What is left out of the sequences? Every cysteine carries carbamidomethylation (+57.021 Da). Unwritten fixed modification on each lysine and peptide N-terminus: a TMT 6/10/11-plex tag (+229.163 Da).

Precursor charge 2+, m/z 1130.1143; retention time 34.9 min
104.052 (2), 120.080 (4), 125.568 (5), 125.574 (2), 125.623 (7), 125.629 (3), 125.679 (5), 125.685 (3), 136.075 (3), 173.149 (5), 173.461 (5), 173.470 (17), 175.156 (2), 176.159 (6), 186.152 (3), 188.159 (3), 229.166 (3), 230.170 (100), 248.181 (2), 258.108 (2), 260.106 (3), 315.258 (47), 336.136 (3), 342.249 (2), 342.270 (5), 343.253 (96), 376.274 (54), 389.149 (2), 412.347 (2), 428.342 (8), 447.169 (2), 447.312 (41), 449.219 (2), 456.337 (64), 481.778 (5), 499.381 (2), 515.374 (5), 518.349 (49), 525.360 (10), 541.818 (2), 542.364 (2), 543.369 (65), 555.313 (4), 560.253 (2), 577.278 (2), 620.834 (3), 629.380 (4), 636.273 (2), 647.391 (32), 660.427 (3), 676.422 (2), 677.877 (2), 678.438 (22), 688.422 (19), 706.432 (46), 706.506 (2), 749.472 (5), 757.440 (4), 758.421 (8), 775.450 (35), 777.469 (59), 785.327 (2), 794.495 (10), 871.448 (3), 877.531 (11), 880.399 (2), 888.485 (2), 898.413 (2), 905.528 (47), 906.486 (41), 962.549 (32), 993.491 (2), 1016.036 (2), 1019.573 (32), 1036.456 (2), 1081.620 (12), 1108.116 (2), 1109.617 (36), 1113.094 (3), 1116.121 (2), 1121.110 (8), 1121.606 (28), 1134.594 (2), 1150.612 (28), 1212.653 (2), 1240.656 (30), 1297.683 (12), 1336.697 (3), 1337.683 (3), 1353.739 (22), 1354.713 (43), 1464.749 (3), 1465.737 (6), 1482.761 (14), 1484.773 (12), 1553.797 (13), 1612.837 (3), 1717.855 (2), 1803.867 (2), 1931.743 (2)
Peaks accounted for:
cleaved tag: 230.170
b1: 343.253
b3: 543.369
b2: 456.337
b5: 777.469
y1: 376.274
y3: 518.349
b6: 905.528
a1: 315.258
b4: 706.432
y10: 1354.713
y6: 906.486
y2: 447.312
b8: 1109.617
y5: 775.450
y4: 647.391
b7: 962.549
y7: 1019.573
b9: 1240.656
y8: 1150.612
prec-NH3++: 1121.606
a4: 678.438
b10: 1353.739
b4-H2O: 688.422
y11: 1482.761
y12: 1553.797
y9: 1297.683
a8: 1081.620
b11: 1484.773
a6: 877.531
b3-H2O: 525.360
a2: 428.342
y5-NH3: 758.421
prec-H2O++: 1121.110
y11-NH3: 1465.737
a3: 515.374
a5: 749.472
Imm-F: 120.080
y4-H2O: 629.380
y5-H2O: 757.440
b12: 1612.837
int GFM: 336.136
y10-NH3: 1337.683
Imm-Y: 136.075
y11-H2O: 1464.749
int MQ: 260.106
Imm-M: 104.052
y6-H2O: 888.485
int QE: 258.108
int MQE: 389.149
int GFML: 449.219
Hits:
1) IISYAQGFMLMQEAAK: 99%
Modified residues: only the fixed ones | Chemical formula: C97[13C]8H169N21[15N]2O27S2 | Intensity explained: 89% | Organism: Chaetomium thermophilum

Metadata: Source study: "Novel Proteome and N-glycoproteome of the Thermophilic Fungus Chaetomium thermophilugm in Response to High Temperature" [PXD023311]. The sample material stems from Thermochaetoides thermophila. Sample details: strain: CGMCC 3.17990; material: mycelium; medium: CCM medium; time: 3 days growth; temperature: 30, 50 and 55 °C mixed in one TMT set; fraction: 7. Proteolysis was carried out with trypsin. Spectra were recorded on Q Exactive Plus using HCD fragmentation.